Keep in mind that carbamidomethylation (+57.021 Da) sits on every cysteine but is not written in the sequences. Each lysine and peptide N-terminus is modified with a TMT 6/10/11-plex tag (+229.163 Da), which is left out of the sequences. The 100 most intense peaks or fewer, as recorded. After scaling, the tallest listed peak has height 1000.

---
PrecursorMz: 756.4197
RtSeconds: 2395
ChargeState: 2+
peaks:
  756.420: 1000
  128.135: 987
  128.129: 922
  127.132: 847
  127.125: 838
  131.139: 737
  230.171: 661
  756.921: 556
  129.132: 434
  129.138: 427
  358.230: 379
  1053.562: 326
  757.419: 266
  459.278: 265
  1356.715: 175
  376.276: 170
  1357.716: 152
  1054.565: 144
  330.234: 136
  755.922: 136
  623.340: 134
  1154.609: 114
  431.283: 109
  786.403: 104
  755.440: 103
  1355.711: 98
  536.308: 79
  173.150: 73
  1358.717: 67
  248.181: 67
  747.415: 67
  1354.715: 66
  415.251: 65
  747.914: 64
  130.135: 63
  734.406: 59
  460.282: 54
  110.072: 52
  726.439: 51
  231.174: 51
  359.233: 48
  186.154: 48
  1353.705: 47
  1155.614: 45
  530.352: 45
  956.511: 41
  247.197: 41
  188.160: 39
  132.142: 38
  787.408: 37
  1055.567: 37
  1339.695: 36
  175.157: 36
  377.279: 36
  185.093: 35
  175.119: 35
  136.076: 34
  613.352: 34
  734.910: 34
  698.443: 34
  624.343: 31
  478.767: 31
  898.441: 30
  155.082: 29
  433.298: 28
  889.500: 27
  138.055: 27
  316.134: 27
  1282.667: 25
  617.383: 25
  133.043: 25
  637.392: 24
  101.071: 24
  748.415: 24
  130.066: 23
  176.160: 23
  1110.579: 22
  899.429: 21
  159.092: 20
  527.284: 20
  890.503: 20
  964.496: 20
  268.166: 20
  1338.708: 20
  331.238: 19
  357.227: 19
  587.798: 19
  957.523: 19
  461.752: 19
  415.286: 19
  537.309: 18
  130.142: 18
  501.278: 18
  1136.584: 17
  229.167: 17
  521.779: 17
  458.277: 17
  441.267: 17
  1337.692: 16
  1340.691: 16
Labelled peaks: y1 (376.276), y2 (536.308), y3 (623.340), y4 (786.403), y6 (956.511), y7 (1053.562), y7(2+) (527.284), y8 (1154.609), b1 (358.230), b2 (459.278), b4 (613.352), b5 (726.439), b6 (889.500), b2-H2O (441.267), a1 (330.234), a2 (431.283), a5 (698.443), p-H2O(2+) (747.415), p(2+) (756.420), int PG (155.082), int PGL (268.166), immonium Q (101.071), immonium C(cam) (133.043), immonium Y (136.076), tag ion (230.171), reporter ion (127.125), reporter ion (127.132), reporter ion (128.129), reporter ion (128.135), reporter ion (129.132), reporter ion (129.138), reporter ion (130.135), reporter ion (130.142), reporter ion (131.139), reporter ion+i (132.142), tag ion+i (231.174), a1+i (331.238), b1+i (359.233), y1+i (377.279), b2+i (460.282), y2+i (537.309), y3+i (624.343), p-H2O(2+)+i (747.914), p-H2O(2+)+2i (748.415), p(2+)+i (756.921), p(2+)+2i (757.419), y4+i (787.408), b6+i (890.503), y6+i (957.523), y7+i (1054.565), y7+2i (1055.567), y8+i (1155.614)
Putative peptide: QTPGLYSCK 99%
Monoisotopic mass: 1510.8219 Da | Cleavages seen: 8 of 8 | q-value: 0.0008 | Precursor neutral mass: 1510.825 Da | Order taken from the database: none

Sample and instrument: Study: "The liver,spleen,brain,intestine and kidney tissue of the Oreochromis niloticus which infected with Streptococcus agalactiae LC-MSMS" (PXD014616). The material is from Oreochromis niloticus niloticus. The sample: fraction: 5. The proteins were cleaved with trypsin. Instrument = Q Exactive; fragmentation = HCD.